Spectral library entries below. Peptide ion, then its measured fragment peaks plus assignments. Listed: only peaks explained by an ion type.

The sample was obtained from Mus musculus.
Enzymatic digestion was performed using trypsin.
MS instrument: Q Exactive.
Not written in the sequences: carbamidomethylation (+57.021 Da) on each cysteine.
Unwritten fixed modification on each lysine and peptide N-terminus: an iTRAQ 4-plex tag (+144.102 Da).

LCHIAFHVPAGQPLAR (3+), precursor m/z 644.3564
MZ=110.071|INT=58 (imm. H)
MZ=120.081|INT=6 (imm. F)
MZ=141.102|INT=3 (internal PA-CO)
MZ=145.108|INT=9 (cleaved tag)
MZ=158.092|INT=4 (y(1)-NH3)
MZ=169.097|INT=4 (internal PA)
MZ=175.119|INT=18 (y(1))
MZ=229.129|INT=3 (y(2)-NH3)
MZ=258.193|INT=4 (b(1))
MZ=334.687|INT=9 (b(4)++)
MZ=354.177|INT=7 (internal PAGQ)
MZ=370.206|INT=16 (b(5)++)
MZ=405.235|INT=3 (y(8)++)
MZ=418.222|INT=11 (b(2))
MZ=439.266|INT=10 (y(4)-NH3)
MZ=443.740|INT=4 (b(6)++)
MZ=456.293|INT=10 (y(4))
MZ=512.269|INT=5 (b(7)++)
MZ=527.289|INT=9 (a(3))
MZ=555.283|INT=31 (b(3))
MZ=640.372|INT=5 (a(4))
MZ=641.374|INT=9 (y(6))
MZ=668.367|INT=20 (b(4))
MZ=712.411|INT=12 (y(7))
MZ=739.405|INT=37 (b(5))
MZ=792.443|INT=5 (y(8)-NH3)
MZ=809.463|INT=100 (y(8))
MZ=858.476|INT=8 (a(6))
MZ=886.473|INT=21 (b(6))
MZ=908.533|INT=9 (y(9))
MZ=1023.524|INT=4 (b(7))
Confidence: 0.99

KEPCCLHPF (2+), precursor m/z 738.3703
MZ=110.071|INT=100 (imm. H)
MZ=120.080|INT=7 (imm. F)
MZ=133.043|INT=7 (imm. C(cam))
MZ=145.108|INT=23 (cleaved tag)
MZ=263.139|INT=88 (y(2))
MZ=382.186|INT=12 (y(3)-H2O)
MZ=402.220|INT=12 (b(4)++)
MZ=417.308|INT=8 (b(1))
MZ=418.122|INT=10 (internal PCC)
MZ=482.235|INT=37 (b(5)++)
MZ=518.355|INT=10 (a(2))
MZ=531.206|INT=7 (internal PCCL)
MZ=538.778|INT=13 (b(6)++)
MZ=546.350|INT=51 (b(2))
MZ=803.432|INT=11 (b(4))
MZ=935.471|INT=23 (a(5))
MZ=963.462|INT=25 (b(5))
MZ=1048.553|INT=41 (a(6))
MZ=1076.547|INT=31 (b(6))
Confidence: 0.99

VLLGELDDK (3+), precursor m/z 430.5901
MZ=102.055|INT=11 (imm. E)
MZ=145.108|INT=45 (cleaved tag)
MZ=216.182|INT=15 (a(1))
MZ=244.177|INT=38 (b(1))
MZ=291.215|INT=100 (y(1))
MZ=329.267|INT=5 (a(2))
MZ=357.262|INT=38 (b(2))
MZ=406.242|INT=43 (y(2))
MZ=442.351|INT=12 (a(3))
MZ=470.346|INT=24 (b(3))
MZ=503.260|INT=7 (y(3)-H2O)
MZ=521.269|INT=40 (y(3))
MZ=527.367|INT=29 (b(4))
MZ=628.415|INT=7 (a(5))
MZ=634.354|INT=6 (y(4))
MZ=656.411|INT=21 (b(5))
Confidence: 0.99

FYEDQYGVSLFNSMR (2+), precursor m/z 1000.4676
MZ=120.081|INT=25 (imm. F)
MZ=136.076|INT=28 (imm. Y)
MZ=145.108|INT=71 (cleaved tag)
MZ=158.092|INT=18 (y(1)-NH3)
MZ=175.119|INT=100 (y(1))
MZ=264.183|INT=20 (a(1))
MZ=289.132|INT=17 (y(2)-NH3)
MZ=292.177|INT=63 (b(1))
MZ=349.150|INT=13 (internal QYG)
MZ=393.191|INT=19 (y(3))
MZ=455.241|INT=12 (b(2))
MZ=507.235|INT=11 (y(4))
MZ=556.287|INT=12 (a(3))
MZ=584.284|INT=25 (b(3))
MZ=642.312|INT=13 (y(11)-H2O++)
MZ=654.301|INT=23 (y(5))
MZ=699.310|INT=71 (b(4))
MZ=767.388|INT=17 (y(6))
MZ=827.371|INT=25 (b(5))
MZ=854.419|INT=17 (y(7))
MZ=1010.507|INT=30 (y(9))
MZ=1173.570|INT=26 (y(10))
MZ=1284.599|INT=13 (y(11)-NH3)
MZ=1301.635|INT=30 (y(11))
Confidence: 0.99